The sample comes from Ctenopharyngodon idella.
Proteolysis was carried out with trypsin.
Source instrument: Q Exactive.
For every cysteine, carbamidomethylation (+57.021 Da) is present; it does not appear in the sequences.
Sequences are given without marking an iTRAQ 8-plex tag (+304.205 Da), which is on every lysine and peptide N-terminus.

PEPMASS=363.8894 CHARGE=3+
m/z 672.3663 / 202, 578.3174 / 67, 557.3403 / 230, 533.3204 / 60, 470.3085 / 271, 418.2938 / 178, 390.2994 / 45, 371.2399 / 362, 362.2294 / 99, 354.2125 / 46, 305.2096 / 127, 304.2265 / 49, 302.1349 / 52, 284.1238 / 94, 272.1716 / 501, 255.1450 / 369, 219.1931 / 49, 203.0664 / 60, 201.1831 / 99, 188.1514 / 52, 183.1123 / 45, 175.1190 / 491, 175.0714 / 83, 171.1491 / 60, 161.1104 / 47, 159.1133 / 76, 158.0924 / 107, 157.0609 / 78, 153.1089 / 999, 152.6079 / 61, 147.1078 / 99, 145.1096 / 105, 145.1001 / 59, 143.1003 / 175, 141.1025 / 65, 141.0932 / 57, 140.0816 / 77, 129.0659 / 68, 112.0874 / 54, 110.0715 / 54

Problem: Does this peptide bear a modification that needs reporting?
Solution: Yes - deamidation on N2.

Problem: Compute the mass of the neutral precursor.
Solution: Take the m/z, subtract 1.00728, multiply what remains by 3, and you get 1088.646 Da.

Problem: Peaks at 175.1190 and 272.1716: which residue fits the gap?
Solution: Observed 97.0526, residue mass 97.0528, matched to proline (P).

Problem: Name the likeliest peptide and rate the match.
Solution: IN[Deamidated]SVVPR 99%

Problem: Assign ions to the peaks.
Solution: 112.0874 immonium R-NH3; 158.0924 y1-NH3; 175.0714 int N[Deamidated]S-CO; 175.1190 y1; 203.0664 int N[Deamidated]S; 255.1450 y2-NH3; 272.1716 y2; 284.1238 int N[Deamidated]SV-H2O; 302.1349 int N[Deamidated]SV; 354.2125 y3-NH3; 371.2399 y3; 390.2994 a1; 418.2938 b1; 470.3085 y4; 533.3204 b2; 557.3403 y5; 672.3663 y6

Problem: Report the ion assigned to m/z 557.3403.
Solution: At m/z 557.3403: y5, corresponding to the last 5 residues (SVVPR), charge 1+.

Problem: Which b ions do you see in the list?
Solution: b1 and b2.

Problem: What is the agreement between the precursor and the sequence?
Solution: Compared with the calculated m/z (363.8905), the error amounts to -3.0 ppm.

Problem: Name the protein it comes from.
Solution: Serotransferrin (B3VQI2), residues 354 to 360; it is shared, with other genes numbering 1.